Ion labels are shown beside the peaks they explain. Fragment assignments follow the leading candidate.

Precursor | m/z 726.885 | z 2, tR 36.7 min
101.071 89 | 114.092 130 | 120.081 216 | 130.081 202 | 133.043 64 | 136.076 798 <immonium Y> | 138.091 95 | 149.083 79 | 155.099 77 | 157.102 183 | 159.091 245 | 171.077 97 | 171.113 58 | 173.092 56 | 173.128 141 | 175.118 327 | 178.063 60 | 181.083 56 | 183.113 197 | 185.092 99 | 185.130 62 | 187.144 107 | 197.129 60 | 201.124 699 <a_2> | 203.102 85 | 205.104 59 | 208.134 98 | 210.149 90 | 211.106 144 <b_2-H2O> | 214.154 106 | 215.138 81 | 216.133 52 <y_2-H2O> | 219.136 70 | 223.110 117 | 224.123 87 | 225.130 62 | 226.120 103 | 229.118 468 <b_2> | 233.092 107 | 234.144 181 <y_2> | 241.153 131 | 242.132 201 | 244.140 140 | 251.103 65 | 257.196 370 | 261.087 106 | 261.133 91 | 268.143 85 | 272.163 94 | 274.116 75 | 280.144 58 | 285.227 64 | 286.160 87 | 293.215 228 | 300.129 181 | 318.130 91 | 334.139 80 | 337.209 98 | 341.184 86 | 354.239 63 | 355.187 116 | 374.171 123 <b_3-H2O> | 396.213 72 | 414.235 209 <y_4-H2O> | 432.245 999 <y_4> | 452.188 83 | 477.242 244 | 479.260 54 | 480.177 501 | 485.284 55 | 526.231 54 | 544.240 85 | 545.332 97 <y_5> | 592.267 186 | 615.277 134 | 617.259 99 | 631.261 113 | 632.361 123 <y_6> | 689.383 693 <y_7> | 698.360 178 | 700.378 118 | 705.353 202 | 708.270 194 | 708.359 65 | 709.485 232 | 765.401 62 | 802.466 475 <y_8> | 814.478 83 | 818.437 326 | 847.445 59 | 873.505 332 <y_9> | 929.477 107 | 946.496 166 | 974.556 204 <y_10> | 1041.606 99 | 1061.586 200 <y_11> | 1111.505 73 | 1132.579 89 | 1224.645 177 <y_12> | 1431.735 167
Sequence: EVYSTALGSLPTSK
P(correct): 99%
Alternatives: none
PTMs: none
Elemental formula: C64H105N15O23
Theoretical neutral mass: 1451.7508 Da
Bond coverage: 10 of 13
Observed mass: 1451.755 Da
Order not shown by the fragments: E1-V2, P11-T12, S13-K14
Probably co-isolated: TTDWQLIDSGSAR (2+, m/z 725.35): y_1 175.118, b_2 203.102, b_3 318.130, y_5 477.242, y_6 592.267, y_7 705.353, y_8 818.437, y_9 946.496, y_10 1132.579

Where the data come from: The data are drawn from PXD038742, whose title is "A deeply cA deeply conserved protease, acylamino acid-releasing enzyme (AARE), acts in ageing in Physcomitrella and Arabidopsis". Conditions of this sample: organism: Physcomitrella patens. Protein cleavage by trypsin. Spectrometer: Q Exactive.